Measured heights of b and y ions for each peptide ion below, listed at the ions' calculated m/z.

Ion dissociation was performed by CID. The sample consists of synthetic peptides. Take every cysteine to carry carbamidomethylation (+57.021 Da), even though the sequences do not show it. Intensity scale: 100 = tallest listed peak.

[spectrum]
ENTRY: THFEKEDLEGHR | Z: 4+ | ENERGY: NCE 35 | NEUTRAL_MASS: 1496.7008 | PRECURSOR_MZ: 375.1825
#Mass	I	Ion
120.061	5	b2(2+)
123.738	1	y3(3+)
156.593	30	y2(2+)
175.119	44	y1
185.103	100	y3(2+)
193.595	3	b3(2+)
204.447	3	y5(3+)
215.111	6	b5(3+)
239.114	76	b2
242.789	1	y6(3+)
249.625	13	y4(2+)
258.116	2	b4(2+)
258.126	2	b6(3+)
285.803	2	y7(3+)
296.468	1	b7(3+)
306.167	60	y5(2+)
312.178	26	y2
322.164	5	b5(2+)
328.502	15	y8(3+)
334.163	11	b8(3+)
363.680	24	y6(2+)
369.199	89	y3
371.516	1	y9(3+)
386.182	20	b3
386.685	20	b6(2+)
396.184	4	b10(3+)
420.539	5	y10(3+)
428.201	21	y7(2+)
444.198	53	b7(2+)
492.249	39	y8(2+)
498.242	36	y4
500.740	56	b8(2+)
515.225	35	b4
556.770	18	y9(2+)
565.262	34	b9(2+)
593.772	5	b10(2+)
611.326	6	y5
630.304	4	y10(2+)
643.320	9	b5
662.302	1	b11(2+)
726.353	2	y6
772.362	2	b6
855.396	1	y7
887.389	2	b7
983.490	1	y8
1000.473	1	b8

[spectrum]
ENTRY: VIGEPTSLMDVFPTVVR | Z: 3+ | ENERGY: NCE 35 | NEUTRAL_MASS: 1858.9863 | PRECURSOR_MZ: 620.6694
#Mass	I	Ion
175.119	1	y1
187.132	1	y3(2+)
213.160	9	b2
270.181	1	b3
274.187	5	y2
286.182	7	y5(2+)
359.716	9	y6(2+)
373.256	1	y3
399.224	22	b4
409.250	2	y7(2+)
474.303	4	y4
496.277	2	b5
532.284	2	y9(2+)
571.356	100	y5
588.826	8	y10(2+)
597.324	8	b6
632.342	2	y11(2+)
684.356	3	b7
718.425	29	y6
731.392	26	y13(2+)
795.913	3	y14(2+)
797.440	11	b8
817.493	5	y7
880.966	1	y16(2+)
928.481	7	b9
932.520	3	y8
1043.508	35	b10
1063.560	1	y9
1142.576	42	b11
1176.645	1	y10
1289.645	8	b12

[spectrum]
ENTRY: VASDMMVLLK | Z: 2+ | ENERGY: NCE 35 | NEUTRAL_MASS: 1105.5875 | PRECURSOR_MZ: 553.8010
#Mass	I	Ion
171.113	11	b2
258.145	3	b3
260.197	5	y2
302.199	1	y5(2+)
373.172	13	b4
373.281	13	y3
425.232	4	y7(2+)
468.748	7	y8(2+)
472.349	9	y4
504.212	7	b5
504.267	7	y9(2+)
603.390	11	y5
635.253	5	b6
734.321	16	b7
734.430	16	y6
847.405	8	b8
849.457	9	y7
936.489	100	y8
960.489	11	b9
1007.526	10	y9

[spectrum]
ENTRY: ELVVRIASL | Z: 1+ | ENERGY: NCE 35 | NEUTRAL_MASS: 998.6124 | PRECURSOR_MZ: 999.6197
#Mass	I	Ion
290.171	1	y3
342.202	7	b3
403.255	1	y4
441.271	4	b4
559.356	6	y5
597.372	43	b5
658.425	7	y6
710.456	10	b6
757.493	14	y7
781.493	14	b7
868.525	60	b8
870.577	100	y8

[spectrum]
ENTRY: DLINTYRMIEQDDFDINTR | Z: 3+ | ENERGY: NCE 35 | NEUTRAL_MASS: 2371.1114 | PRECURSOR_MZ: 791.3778
#Mass	I	Ion
229.118	6	b2
252.150	1	y4(2+)
276.167	9	y2
309.664	1	y5(2+)
342.202	14	b3
383.198	2	y6(2+)
390.210	52	y3
438.732	7	b7(2+)
456.245	6	b4
503.294	41	y4
504.253	21	b8(2+)
557.293	9	b5
560.795	16	b9(2+)
562.254	21	y9(2+)
618.321	100	y5
625.316	24	b10(2+)
626.776	19	y10(2+)
683.318	10	y11(2+)
689.345	42	b11(2+)
720.356	11	b6
746.859	20	b12(2+)
748.838	20	y12(2+)
765.389	85	y6
804.372	40	b13(2+)
826.888	18	y13(2+)
876.457	19	b7
877.906	38	b14(2+)
880.416	42	y7
908.420	39	y14(2+)
935.420	76	b15(2+)
958.944	31	y15(2+)
995.443	41	y8
1007.498	99	b8
1015.965	93	y16(2+)
1099.507	20	b18(2+)
1120.582	72	b9
1123.501	18	y9
1249.625	35	b10
1252.544	33	y10
1365.628	1	y11
1377.683	5	b11
1492.710	1	b12
1496.669	1	y12
1607.737	2	b13
1754.805	1	b14

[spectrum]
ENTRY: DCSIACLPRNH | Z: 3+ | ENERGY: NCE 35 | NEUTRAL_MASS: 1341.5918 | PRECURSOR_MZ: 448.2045
#Mass	I	Ion
156.077	6	y1
262.140	1	y4(2+)
270.120	1	y2
276.065	21	b2
318.682	1	y5(2+)
363.097	4	b3
398.698	7	y6(2+)
434.216	52	y7(2+)
476.181	2	b4
490.758	20	y8(2+)
523.274	5	y4
534.274	100	y9(2+)
537.247	1	b9(2+)
547.218	1	b5
594.268	3	b10(2+)
614.290	1	y10(2+)
636.358	1	y5
707.249	1	b6
796.388	1	y6
820.333	1	b7
867.425	1	y7

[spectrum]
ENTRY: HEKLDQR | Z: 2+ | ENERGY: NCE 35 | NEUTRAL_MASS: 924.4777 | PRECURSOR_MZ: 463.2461
#Mass	I	Ion
175.119	20	y1
266.148	3	y4(2+)
267.109	18	b2
303.178	100	y2
330.195	5	y5(2+)
376.190	8	b6(2+)
395.204	10	b3
418.204	22	y3
508.288	5	b4
531.289	13	y4
623.315	87	b5
659.383	23	y5
751.373	7	b6
788.426	8	y6

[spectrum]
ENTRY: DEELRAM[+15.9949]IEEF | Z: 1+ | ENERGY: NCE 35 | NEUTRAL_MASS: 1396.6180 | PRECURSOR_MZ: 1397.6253
#Mass	I	Ion
487.203	1	b4
537.255	1	y4
643.305	13	b5
684.291	1	y5
714.342	4	b6
755.328	1	y6
861.377	2	b7
911.429	2	y7
974.461	3	b8
1024.513	63	y8
1103.504	30	b9
1153.556	26	y9
1232.546	37	b10
1282.598	100	y10

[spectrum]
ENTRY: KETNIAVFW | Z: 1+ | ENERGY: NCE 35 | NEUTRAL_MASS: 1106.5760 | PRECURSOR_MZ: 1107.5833
#Mass	I	Ion
352.166	1	y2
359.193	1	b3
451.234	1	y3
473.235	3	b4
522.271	1	y4
586.320	19	b5
635.355	1	y5
657.357	18	b6
749.398	1	y6
756.425	95	b7
850.446	1	y7
903.493	100	b8
979.488	1	y8

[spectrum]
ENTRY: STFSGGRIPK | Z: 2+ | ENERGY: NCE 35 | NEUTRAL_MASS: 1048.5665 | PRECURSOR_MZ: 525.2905
#Mass	I	Ion
147.113	1	y1
189.087	7	b2
244.166	20	y2
314.200	2	y6(2+)
336.155	2	b3
347.169	1	b7(2+)
357.250	9	y3
357.716	9	y7(2+)
403.711	2	b8(2+)
423.187	9	b4
431.251	100	y8(2+)
452.238	5	b9(2+)
480.209	2	b5
481.775	14	y9(2+)
513.351	5	y4
537.230	1	b6
570.372	8	y5
627.394	48	y6
693.331	6	b7
714.426	46	y7
806.416	30	b8
861.494	22	y8
903.468	6	b9

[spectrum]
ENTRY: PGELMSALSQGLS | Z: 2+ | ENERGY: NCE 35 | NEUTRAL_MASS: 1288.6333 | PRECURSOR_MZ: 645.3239
#Mass	I	Ion
219.134	2	y2
276.155	4	y3
284.124	8	b3
397.208	55	b4
404.214	7	y4
491.246	65	y5
528.249	45	b5
604.330	29	y6
615.281	31	b6
675.367	10	y7
686.318	29	b7
762.399	30	y8
799.402	100	b8
886.434	16	b9
893.440	8	y9
1006.524	3	y10
1014.492	21	b10
1071.514	64	b11
1135.566	1	y11
1184.598	3	b12
1192.588	5	y12

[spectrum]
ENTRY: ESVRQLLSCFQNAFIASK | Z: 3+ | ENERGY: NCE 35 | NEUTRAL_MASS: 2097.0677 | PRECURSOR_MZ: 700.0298
#Mass	I	Ion
217.082	2	b2
234.145	21	y2
283.171	1	y5(2+)
305.182	60	y3
316.150	1	b3
357.201	5	b6(2+)
375.711	1	y7(2+)
413.743	19	b7(2+)
418.266	42	y4
439.740	11	y8(2+)
457.259	11	b8(2+)
472.251	7	b4
513.274	32	y9(2+)
537.274	16	b9(2+)
565.334	73	y5
593.290	55	y10(2+)
600.310	6	b5
610.808	32	b10(2+)
636.372	100	y6
636.806	100	y11(2+)
674.838	59	b11(2+)
693.348	7	y12(2+)
713.394	27	b6
731.859	22	b12(2+)
749.890	5	y13(2+)
750.414	98	y7
767.378	64	b13(2+)
813.919	5	y14(2+)
826.478	66	b7
840.912	49	b14(2+)
878.473	70	y8
891.970	3	y15(2+)
897.454	83	b15(2+)
913.510	26	b8
932.972	60	b16(2+)
941.504	10	y16(2+)
976.488	25	b17(2+)
985.020	2	y17(2+)
1025.542	43	y9
1073.541	14	b9
1185.572	17	y10
1220.609	8	b10
1272.604	27	y11
1348.668	1	b11
1385.688	1	y12
1462.711	1	b12
1498.772	1	y13
1533.748	1	b13

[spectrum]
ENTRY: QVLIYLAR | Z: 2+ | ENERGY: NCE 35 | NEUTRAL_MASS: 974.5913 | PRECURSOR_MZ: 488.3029
#Mass	I	Ion
175.119	2	y1
228.134	8	b2
246.156	11	y2
318.197	1	y5(2+)
341.218	5	b3
359.240	18	y3
374.739	7	y6(2+)
454.302	5	b4
522.303	100	y4
617.366	1	b5
635.388	14	y5
730.450	1	b6
748.472	26	y6
801.487	1	b7
847.540	1	y7

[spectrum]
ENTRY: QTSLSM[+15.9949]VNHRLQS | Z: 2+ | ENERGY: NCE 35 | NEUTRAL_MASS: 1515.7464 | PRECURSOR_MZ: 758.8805
#Mass	I	Ion
230.114	2	b2
234.108	4	y2
317.146	3	b3
347.193	6	y3
427.236	7	y7(2+)
430.230	15	b4
503.294	45	y4
517.262	6	b5
544.269	27	y9(2+)
600.811	10	y10(2+)
640.353	47	y5
642.330	34	b11(2+)
644.327	44	y11(2+)
664.297	3	b6
694.851	18	y12(2+)
706.359	100	b12(2+)
754.395	4	y6
763.365	1	b7
853.464	25	y7
877.408	4	b8
1000.499	14	y8
1014.467	14	b9
1087.531	30	y9
1170.568	9	b10
1200.615	5	y10
1283.652	3	b11
1287.647	9	y11